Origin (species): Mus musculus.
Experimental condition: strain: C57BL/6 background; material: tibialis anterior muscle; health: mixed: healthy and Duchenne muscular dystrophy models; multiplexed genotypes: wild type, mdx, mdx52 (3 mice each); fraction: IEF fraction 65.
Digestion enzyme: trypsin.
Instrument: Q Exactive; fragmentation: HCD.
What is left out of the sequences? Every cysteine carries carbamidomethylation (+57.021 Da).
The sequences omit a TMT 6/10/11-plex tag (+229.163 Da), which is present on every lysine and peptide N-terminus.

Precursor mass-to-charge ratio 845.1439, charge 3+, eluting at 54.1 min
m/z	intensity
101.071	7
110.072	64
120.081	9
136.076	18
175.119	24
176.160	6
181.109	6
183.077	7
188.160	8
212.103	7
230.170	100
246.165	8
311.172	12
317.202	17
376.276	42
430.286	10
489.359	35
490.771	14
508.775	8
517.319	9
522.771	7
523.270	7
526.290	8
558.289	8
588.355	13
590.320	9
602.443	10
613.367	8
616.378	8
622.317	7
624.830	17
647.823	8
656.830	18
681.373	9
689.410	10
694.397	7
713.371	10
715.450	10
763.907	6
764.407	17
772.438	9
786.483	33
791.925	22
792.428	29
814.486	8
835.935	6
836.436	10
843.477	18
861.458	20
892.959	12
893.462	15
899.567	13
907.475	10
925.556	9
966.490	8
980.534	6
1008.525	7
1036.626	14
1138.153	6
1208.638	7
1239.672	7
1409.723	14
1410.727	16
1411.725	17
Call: SIYGEKFEDE[Methyl]NFILK
Assignment confidence: 80%
Measured neutral mass: 2532.410 Da
Peak labels: 376.276 y1 +K; 489.359 y2 +L; 602.443 y3 +I; 317.202 b1 +S; 430.286 b2 +I; 764.407 b9 2+; 835.935 b10 2+ +E[Methyl]; 892.959 b11 2+ +N; 966.490 b12 2+ +F; 120.081 F immonium; 136.076 Y immonium; 230.170 tag ion; 836.436 b10 2+ 13C; 893.462 b11 2+ 13C